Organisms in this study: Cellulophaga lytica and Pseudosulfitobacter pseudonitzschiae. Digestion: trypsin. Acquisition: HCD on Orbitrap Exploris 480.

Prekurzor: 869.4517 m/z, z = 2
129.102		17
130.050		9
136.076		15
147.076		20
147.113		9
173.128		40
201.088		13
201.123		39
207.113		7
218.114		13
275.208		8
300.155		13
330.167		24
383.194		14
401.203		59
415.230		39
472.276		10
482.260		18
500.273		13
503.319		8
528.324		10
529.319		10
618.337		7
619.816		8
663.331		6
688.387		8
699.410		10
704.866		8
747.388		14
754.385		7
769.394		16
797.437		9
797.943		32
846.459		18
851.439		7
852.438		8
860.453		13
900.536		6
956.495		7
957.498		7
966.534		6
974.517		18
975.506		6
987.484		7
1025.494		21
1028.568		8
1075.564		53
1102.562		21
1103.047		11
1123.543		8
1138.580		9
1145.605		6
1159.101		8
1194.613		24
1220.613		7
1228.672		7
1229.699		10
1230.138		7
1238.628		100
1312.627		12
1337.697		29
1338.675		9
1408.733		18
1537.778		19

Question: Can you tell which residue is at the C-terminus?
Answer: K (lysine).

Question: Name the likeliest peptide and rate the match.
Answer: TVEAVYTQVEDDIKK (99%)

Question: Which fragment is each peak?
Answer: y1-H2O at 129.102 | immonium Y at 136.076 | y1 at 147.113 | a2 at 173.128 | int(EA) at 201.088 | b2 at 201.123 | y2 at 275.208 | int(VEA) at 300.155 | b3 at 330.167 | b4-H2O at 383.194 | b4 at 401.203 | a5 at 472.276 | b5-H2O at 482.260 | b5 at 500.273 | y4 at 503.319 | y10^2 at 619.816 | b6 at 663.331 | y12^2 at 704.866 | y6 at 747.388 | y13^2 at 769.394 | y7 at 846.459 | precursor-H2O^2 at 860.453 | y8-NH3 at 957.498 | y8 at 974.517 | y9 at 1075.564 | y10-H2O at 1220.613 | y10 at 1238.628 | y11 at 1337.697 | y12 at 1408.733 | y13 at 1537.778

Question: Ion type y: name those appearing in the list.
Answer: y1, y2, y4, y6, y7, y8, y9, y10, y11, y12 and y13.

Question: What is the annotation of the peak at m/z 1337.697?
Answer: The peak at m/z 1337.697 is y11: the last 11 residues (VYTQVEDDIKK), charge 1+.

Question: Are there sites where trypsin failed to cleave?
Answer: 1: after K14.